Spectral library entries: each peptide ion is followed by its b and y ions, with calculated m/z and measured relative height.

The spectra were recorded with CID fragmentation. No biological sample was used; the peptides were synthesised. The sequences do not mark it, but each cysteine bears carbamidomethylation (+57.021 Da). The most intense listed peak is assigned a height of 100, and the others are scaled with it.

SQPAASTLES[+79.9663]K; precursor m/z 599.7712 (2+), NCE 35
216.098 29 b2
314.111 1 y2
384.188 3 b4
443.154 14 y3
443.700 2 y8^2
455.225 5 b5
492.226 48 y9^2
542.257 10 b6
556.238 5 y4
643.305 4 b7
657.286 1 y5
744.318 6 y6
756.389 2 b8
815.355 4 y7
885.431 9 b9
886.392 5 y8
983.445 100 y9
1052.430 1 b10

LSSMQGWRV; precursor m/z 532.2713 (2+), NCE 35
201.123 11 b2
274.187 25 y2
288.155 7 b3
323.177 4 y5^2
388.697 4 y6^2
419.196 5 b4
432.213 13 y7^2
460.267 15 y3
473.732 100 b8^2
475.729 5 y8^2
517.288 56 y4
547.254 7 b5
604.276 2 b6
645.347 42 y5
776.387 13 y6
790.355 9 b7
863.419 38 y7
946.456 4 b8
950.451 9 y8

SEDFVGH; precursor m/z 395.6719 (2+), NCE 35
156.077 2 y1
213.098 6 y2
217.082 45 b2
312.167 7 y3
332.109 12 b3
352.156 1 y6^2
459.235 14 y4
479.177 4 b4
574.262 100 y5
578.246 2 b5

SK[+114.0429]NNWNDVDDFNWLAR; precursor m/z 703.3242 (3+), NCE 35
246.156 27 y2
273.163 2 y4^2
330.177 16 b2
359.240 42 y3
372.675 8 b5^2
403.719 10 y6^2
429.696 9 b6^2
444.220 13 b3
461.233 5 y7^2
487.210 33 b7^2
518.746 34 y8^2
536.744 57 b8^2
545.319 43 y4
558.263 14 b4
568.280 30 y9^2
594.257 33 b9^2
625.794 14 y10^2
651.771 41 b10^2
659.362 71 y5
682.815 45 y11^2
725.305 22 b11^2
744.342 28 b5
775.855 12 y12^2
782.327 55 b12^2
806.431 29 y6
832.876 9 y13^2
858.385 24 b6
875.366 35 b13^2
889.898 8 y14^2
921.458 37 y7
931.908 36 b14^2
967.427 22 b15^2
973.412 17 b7
1010.967 2 y15^2
1036.485 100 y8
1072.481 14 b8
1135.553 13 y9
1187.508 4 b9
1250.580 4 y10
1302.535 3 b10
1364.623 1 y11

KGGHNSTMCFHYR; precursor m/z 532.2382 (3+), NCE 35
175.119 9 y1
186.124 3 b2
238.124 7 y3^2
243.145 3 b3
247.627 1 b5^2
291.143 4 b6^2
311.658 7 y4^2
338.182 24 y2
341.667 7 b7^2
380.204 6 b4
391.674 18 y5^2
407.187 16 b8^2
457.194 19 y6^2
475.241 40 y3
487.203 24 b9^2
494.247 10 b5
507.718 22 y7^2
551.234 12 y8^2
560.737 6 b10^2
581.279 6 b6
608.255 15 y9^2
622.310 42 y4
629.266 15 b11^2
676.785 10 y10^2
682.327 9 b7
705.296 12 y11^2
710.798 9 b12^2
733.806 100 y12^2
782.340 42 y5
813.367 10 b8
913.381 13 y6
973.398 3 b9
1014.428 6 y7
1101.460 3 y8
1120.466 3 b10
1215.503 1 y9

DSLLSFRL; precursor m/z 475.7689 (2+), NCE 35
203.066 5 b2
288.203 6 y2
316.150 27 b3
374.739 11 y6^2
410.222 20 b7^2
418.255 1 y7^2
429.234 46 b4
435.271 26 y3
516.266 13 b5
522.303 100 y4
635.388 62 y5
663.335 1 b6
748.472 12 y6
819.436 15 b7